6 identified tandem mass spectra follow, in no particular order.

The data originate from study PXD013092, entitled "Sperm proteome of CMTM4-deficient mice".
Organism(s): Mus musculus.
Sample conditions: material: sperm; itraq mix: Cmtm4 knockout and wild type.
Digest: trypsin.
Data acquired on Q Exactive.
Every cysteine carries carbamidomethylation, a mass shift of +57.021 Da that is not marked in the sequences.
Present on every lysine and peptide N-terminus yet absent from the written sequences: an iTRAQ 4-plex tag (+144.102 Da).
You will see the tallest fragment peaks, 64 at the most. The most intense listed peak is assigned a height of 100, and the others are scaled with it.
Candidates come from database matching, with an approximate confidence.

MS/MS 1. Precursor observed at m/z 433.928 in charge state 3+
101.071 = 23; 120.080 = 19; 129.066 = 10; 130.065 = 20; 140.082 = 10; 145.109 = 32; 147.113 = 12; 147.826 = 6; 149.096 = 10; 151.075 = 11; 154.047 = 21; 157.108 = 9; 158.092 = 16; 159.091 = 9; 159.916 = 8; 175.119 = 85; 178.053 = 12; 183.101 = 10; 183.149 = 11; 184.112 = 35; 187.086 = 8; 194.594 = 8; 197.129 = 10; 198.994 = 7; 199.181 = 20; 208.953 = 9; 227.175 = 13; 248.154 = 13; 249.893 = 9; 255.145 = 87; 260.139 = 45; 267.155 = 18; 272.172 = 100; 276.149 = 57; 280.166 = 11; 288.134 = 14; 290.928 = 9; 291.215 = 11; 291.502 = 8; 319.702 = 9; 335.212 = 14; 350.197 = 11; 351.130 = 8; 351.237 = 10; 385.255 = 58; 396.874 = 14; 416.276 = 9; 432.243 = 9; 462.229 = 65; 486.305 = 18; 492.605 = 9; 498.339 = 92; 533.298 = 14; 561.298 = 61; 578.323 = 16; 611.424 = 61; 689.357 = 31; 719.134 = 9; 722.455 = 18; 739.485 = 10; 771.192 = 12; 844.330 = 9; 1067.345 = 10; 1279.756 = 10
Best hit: MWVQLLIPR - 99%
Chemical formula: C59[13C]3H102N15[15N]O12S | Bond coverage: 8 of 8 | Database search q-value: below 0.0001 | Organism: Mus musculus | Measured neutral mass: 1298.762 Da
Peak identities:
immonium Q: 101.071
intact tag: 145.109
y1-18: 157.108
y1-17: 158.092
immonium W: 159.091
y1: 175.119
internal-LL-28: 199.181
internal-LL: 227.175
a1: 248.154
y2-17: 255.145
y2: 272.172
b1: 276.149
y3: 385.255
b2: 462.229
y4: 498.339
a3: 533.298
b3: 561.298
y5: 611.424
b4: 689.357
y6-17: 722.455
y6: 739.485

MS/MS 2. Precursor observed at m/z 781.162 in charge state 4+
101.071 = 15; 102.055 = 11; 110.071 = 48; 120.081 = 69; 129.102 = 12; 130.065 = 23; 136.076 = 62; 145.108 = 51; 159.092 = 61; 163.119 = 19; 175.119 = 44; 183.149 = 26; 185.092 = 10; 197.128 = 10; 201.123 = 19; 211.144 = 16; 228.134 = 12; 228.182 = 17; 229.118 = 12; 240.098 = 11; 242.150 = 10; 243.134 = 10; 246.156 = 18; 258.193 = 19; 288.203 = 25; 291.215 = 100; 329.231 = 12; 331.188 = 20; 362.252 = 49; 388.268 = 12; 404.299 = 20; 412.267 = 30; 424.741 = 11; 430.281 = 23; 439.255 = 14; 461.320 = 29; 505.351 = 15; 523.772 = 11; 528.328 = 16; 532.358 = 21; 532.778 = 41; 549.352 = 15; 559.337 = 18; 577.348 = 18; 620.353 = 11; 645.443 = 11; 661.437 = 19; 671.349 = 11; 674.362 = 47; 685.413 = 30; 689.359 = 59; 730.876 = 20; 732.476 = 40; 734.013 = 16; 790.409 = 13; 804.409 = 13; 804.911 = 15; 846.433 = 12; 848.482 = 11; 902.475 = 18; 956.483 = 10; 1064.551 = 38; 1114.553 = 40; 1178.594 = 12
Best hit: QVSTEPSSTSSSSSDPILDLNISLAVAK - 90%
Chemical formula: C127[13C]6H225N33[15N]2O50 | Bond coverage: 7 of 27 | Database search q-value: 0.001 | Organism: Mus musculus | Measured neutral mass: 3120.619 Da
Peak identities:
immonium Q: 101.071
immonium E: 102.055
intact tag: 145.108
internal-AVA: 242.150
y1: 291.215
y2: 362.252
internal-DPIL: 439.255
y3: 461.320
y9-17^2: 528.328
y4: 532.358
y5: 645.443
b5-18: 671.349
b5: 689.359
y6: 732.476
y15-17^2: 848.482

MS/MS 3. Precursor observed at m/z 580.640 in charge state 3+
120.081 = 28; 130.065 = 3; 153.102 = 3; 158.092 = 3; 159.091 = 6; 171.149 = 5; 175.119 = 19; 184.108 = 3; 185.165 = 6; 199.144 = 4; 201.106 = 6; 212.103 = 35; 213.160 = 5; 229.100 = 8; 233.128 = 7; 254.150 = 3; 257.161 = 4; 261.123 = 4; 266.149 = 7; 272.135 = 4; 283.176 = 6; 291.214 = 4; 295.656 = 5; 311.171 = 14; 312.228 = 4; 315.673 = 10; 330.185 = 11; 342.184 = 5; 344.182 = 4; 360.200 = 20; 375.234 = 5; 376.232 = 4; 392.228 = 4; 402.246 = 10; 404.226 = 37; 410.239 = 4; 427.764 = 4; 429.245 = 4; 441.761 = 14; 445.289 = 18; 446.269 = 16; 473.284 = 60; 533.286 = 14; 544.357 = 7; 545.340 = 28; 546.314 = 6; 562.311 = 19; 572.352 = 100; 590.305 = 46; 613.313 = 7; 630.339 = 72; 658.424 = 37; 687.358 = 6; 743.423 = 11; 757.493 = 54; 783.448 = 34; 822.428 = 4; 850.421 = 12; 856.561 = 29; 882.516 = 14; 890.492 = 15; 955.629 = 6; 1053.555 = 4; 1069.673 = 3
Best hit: STAWPYFLPMLNR - 99%
Chemical formula: C80[13C]3H122N19[15N]O19S | Bond coverage: 9 of 12 | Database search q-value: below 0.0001 | Organism: Mus musculus | Measured neutral mass: 1738.898 Da
Peak identities:
immonium F: 120.081
y1-17: 158.092
immonium W: 159.091
y1: 175.119
y2-17: 272.135
y5^2: 315.673
internal-LPM: 342.184
a3: 376.232
y3: 402.246
b3: 404.226
y4: 533.286
a4: 562.311
b4: 590.305
y5-17: 613.313
y5: 630.339
b5: 687.358
y6: 743.423
a6: 822.428
b6: 850.421
y7: 890.492
y8: 1053.555

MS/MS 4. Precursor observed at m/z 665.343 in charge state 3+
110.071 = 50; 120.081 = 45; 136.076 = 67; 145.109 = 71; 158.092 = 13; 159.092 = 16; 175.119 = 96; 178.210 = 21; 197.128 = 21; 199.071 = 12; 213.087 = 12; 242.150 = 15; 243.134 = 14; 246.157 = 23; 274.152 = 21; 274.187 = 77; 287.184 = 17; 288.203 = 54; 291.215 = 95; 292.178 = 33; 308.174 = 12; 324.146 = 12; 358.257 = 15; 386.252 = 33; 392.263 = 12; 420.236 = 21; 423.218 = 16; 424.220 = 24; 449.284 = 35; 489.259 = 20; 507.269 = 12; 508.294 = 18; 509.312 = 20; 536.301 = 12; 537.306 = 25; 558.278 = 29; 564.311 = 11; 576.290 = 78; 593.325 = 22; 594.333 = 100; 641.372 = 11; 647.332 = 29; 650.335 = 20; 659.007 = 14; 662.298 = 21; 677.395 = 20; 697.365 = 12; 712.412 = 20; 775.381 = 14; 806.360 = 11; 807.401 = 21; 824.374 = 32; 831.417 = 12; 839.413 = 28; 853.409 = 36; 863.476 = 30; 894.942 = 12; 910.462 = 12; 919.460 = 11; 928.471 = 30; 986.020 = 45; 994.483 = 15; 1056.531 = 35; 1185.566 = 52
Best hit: FMDSAQVAHWLDGTK - 99%
Chemical formula: C84[13C]6H136N22[15N]2O25S | Bond coverage: 10 of 14 | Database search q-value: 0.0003 | Organism: Mus musculus | Measured neutral mass: 1993.007 Da
Peak identities:
immonium H: 110.071
immonium F: 120.081
intact tag: 145.109
immonium W: 159.092
y1-17: 274.187
y1: 291.215
b1: 292.178
internal-VAH: 308.174
y2: 392.263
b2: 423.218
y3: 449.284
y4: 564.311
y5: 677.395
b6-18: 806.360
b6: 824.374
y6: 863.476
b8: 994.483

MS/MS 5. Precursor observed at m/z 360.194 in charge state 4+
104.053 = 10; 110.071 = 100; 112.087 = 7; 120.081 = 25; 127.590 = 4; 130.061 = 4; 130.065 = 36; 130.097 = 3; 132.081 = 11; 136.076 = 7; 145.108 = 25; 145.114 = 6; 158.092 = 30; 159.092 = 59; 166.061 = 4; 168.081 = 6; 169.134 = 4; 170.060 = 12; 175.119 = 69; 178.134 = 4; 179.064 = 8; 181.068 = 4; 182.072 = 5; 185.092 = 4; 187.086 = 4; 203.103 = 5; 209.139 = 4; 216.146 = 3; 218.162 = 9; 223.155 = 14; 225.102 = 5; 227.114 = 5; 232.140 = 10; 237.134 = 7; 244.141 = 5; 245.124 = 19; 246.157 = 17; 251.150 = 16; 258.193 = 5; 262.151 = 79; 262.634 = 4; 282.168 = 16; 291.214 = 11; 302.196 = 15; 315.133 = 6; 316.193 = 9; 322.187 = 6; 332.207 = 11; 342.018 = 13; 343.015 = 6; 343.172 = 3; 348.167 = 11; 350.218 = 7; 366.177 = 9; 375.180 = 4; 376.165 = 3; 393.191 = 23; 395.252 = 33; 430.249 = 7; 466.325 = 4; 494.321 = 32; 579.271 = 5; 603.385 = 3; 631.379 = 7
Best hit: HLVHLDWMSR - 99%
Chemical formula: C62[13C]3H100N19[15N]O15S | Bond coverage: 8 of 9 | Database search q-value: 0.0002 | Organism: Mus musculus | Measured neutral mass: 1436.747 Da
Peak identities:
immonium M: 104.053
immonium H: 110.071
immonium R-17: 112.087
intact tag: 145.108
y1-17: 158.092
immonium W: 159.092
y1: 175.119
internal-VH-28: 209.139
internal-HL-28: 223.155
internal-VH: 237.134
y2-18: 244.141
y2-17: 245.124
internal-HL: 251.150
y2: 262.151
b1: 282.168
b4^2: 316.193
internal-LVH: 350.218
internal-HLD: 366.177
y3-18: 375.180
y3-17: 376.165
y3: 393.191
b2: 395.252
b6^2: 430.249
a3: 466.325
b3: 494.321
y4: 579.271
a4: 603.385
b4: 631.379

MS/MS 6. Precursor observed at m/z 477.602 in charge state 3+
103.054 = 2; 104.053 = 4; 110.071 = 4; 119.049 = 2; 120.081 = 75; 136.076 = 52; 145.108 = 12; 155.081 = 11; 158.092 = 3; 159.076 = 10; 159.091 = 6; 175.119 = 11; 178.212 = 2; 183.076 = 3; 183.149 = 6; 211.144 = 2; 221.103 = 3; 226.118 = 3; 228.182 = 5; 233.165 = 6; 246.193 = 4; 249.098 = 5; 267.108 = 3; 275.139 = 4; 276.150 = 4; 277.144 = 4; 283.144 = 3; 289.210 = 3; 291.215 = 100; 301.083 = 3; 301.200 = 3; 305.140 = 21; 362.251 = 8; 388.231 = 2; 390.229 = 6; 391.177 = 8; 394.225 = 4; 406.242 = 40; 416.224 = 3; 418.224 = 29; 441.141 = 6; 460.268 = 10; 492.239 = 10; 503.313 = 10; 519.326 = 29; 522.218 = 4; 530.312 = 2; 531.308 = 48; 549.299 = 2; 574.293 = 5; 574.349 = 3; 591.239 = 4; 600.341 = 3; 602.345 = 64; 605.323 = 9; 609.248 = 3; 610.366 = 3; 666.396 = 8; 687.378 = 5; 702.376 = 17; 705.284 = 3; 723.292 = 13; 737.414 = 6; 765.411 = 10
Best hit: CLLAYFLDK - 99%
Chemical formula: C62[13C]6H107N13[15N]2O16S | Bond coverage: 8 of 8 | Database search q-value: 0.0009 | Measured neutral mass: 1429.784 Da
Peak identities:
immonium F: 120.081
immonium Y: 136.076
intact tag: 145.108
a1: 277.144
y1: 291.215
b1: 305.140
y2-18: 388.231
a2: 390.229
y2: 406.242
b2: 418.224
a3: 503.313
y3: 519.326
b3: 531.308
a4: 574.349
b4: 602.345
y4: 666.396
a5: 737.414
b5: 765.411